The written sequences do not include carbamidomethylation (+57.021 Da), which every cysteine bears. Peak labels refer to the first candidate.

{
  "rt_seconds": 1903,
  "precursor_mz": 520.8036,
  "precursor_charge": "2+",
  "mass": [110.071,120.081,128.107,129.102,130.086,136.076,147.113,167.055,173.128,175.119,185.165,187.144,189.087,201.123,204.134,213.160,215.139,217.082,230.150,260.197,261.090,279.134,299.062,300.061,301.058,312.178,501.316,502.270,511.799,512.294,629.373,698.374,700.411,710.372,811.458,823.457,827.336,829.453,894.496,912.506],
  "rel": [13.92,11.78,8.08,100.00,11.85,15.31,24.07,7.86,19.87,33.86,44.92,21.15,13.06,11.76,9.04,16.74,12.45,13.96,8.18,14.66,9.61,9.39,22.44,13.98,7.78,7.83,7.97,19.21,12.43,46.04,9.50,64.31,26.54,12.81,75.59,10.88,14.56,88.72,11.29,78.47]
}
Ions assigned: imm H (110.071) | y(1) (175.119) | b(2) (230.150) | y(2) (312.178) | parent-H2O++ (511.799) | y(4) (512.294) | y(5) (698.374) | y(6) (811.458) | y(7)-H2O (894.496) | y(7) (912.506)
Interpretation: KTLWSIHR
Estimated confidence: secure
PTMs: none
Chemical formula: C48H77N15O11
Calculated mass: 1039.5927 Da
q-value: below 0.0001
Species: Sulfurospirillum multivorans
Precursor neutral mass: 1039.593 Da

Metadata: Species in the dataset: Sulfurospirillum multivorans and Sulfurospirillum cavolei NBRC 109482. Cells lysed by bead mill; crude extract run briefly into SDS gel, band excised, reduced, alkylated, trypsin digested, ZipTip desalted; nano-LC C18 90 min gradient, Orbitrap Fusion DDA with HCD. Sample conditions: material: cells; extract: crude extract, short SDS gel cleanup. enzyme=trypsin. Peptides were fragmented with HCD and the spectra were recorded on Orbitrap Fusion.